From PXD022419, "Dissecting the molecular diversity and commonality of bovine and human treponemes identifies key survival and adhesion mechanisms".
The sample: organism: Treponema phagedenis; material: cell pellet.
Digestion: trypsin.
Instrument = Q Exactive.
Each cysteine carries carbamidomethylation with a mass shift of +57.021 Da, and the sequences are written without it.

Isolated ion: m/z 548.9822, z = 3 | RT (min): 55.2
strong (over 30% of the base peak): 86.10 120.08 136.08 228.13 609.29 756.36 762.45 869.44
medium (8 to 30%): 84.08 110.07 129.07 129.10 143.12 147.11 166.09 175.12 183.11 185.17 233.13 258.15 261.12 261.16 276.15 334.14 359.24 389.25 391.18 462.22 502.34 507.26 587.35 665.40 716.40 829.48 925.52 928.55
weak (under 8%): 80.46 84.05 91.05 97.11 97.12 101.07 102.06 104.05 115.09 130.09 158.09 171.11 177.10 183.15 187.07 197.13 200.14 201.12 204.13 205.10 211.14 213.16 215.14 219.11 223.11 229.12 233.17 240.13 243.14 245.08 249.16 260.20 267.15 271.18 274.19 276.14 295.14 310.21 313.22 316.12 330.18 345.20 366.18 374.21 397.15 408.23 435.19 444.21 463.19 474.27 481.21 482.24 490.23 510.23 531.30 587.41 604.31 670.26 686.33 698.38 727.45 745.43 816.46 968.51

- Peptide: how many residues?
  14 amino acid residues.

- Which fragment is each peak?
  84.05 is imm. E-H2O | 84.08 is imm. K-NH3 | 86.10 is imm. L/I | 101.07 is imm. Q | 102.06 is imm. E | 136.08 is imm. Y | 158.09 is y1-NH3 | 175.12 is y1 | 271.18 is y2-NH3 | 310.21 is int. PIV | 359.24 is y3 | 474.27 is y4 | 490.23 is b4-NH3 | 507.26 is b4 | 587.35 is y5 | 604.31 is b5 | 698.38 is y6-H2O | 716.40 is y6 | 816.46 is b7 | 829.48 is y7 | 928.55 is y8

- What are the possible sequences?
  KYSQPIVIEIDALR (prob. 99%)
Apparently also in the isolation window: GAVLFFADEK, charge 2, m/z 548.79; its peaks: 129.07 is b2 | 147.11 is y1 | 228.13 is b3 | 276.15 is y2 | 391.18 is y3 | 462.22 is y4 | 609.29 is y5 | 756.36 is y6 | 869.44 is y7 | 968.51 is y8